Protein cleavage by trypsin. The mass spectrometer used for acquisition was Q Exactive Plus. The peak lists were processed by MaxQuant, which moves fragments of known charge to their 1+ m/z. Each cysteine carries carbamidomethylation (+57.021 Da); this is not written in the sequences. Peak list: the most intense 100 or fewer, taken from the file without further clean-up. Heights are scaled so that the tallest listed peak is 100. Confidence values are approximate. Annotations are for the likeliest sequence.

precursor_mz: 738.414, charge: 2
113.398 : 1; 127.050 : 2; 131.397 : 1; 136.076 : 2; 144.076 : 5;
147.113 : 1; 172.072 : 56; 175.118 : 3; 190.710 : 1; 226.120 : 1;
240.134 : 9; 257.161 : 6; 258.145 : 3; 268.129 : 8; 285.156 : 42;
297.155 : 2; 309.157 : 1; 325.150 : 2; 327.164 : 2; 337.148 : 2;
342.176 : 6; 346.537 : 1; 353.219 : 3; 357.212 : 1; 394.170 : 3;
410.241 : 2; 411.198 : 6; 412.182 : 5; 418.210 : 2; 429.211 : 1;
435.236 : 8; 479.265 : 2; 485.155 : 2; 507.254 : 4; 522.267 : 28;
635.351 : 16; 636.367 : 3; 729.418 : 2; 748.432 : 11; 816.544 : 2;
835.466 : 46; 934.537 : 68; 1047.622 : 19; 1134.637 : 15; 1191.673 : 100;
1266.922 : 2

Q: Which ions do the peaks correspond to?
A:
  175.118 y1 +R
  435.236 y3 +PY
  522.267 y4 +S
  635.351 y5 +I
  748.432 y6 +L
  835.466 y7 +S
  934.537 y8 +V
  1047.622 y9 +I
  1134.637 y10 +S
  1191.673 y11 +G
  172.072 b2 +NG
  285.156 b3 +I
  342.176 b4 +G
  429.211 b5 +S
  418.210 y3-NH3
  268.129 b3-NH3
  325.150 b4-NH3
  411.198 b5-H2O
  412.182 b5-NH3
  144.076 a2
  257.161 a3
  729.418 parent-H2O++
  240.134 int IGS-H2O
  258.145 int IGS
  357.212 int GSIV
  136.076 Imm-Y

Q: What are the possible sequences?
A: {"NGIGSIVSLISPYR": 0.99}

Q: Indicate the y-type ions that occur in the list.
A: y1, y3, y4, y5, y6, y7, y8, y9, y10 and y11.

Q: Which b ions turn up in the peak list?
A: b2, b3, b4 and b5.

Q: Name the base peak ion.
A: The peak at m/z 1191.673 belongs to y11, i.e. the last 11 residues (GSIVSLISPYR), charge 1+.